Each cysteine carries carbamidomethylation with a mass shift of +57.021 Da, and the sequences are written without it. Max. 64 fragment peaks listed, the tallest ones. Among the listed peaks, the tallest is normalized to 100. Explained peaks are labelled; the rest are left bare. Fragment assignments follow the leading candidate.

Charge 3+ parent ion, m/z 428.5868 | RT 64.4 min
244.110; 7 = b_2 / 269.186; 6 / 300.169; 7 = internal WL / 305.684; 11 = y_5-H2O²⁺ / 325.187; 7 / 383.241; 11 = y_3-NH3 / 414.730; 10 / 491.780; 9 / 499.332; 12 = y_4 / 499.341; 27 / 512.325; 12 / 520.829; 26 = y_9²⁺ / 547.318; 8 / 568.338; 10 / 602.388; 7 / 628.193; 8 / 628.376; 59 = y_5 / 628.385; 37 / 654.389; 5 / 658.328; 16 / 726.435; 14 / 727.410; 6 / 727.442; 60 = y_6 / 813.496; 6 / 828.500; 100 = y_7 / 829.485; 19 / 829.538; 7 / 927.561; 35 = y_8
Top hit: GWLVTVEVKPR
Est. probability: 0.99
Modified residues: none; Matched intensity: 60%; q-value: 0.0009; Observed mass: 1282.739 Da

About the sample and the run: Enzyme used for proteolysis: trypsin. MS/MS acquired on timsTOF HT.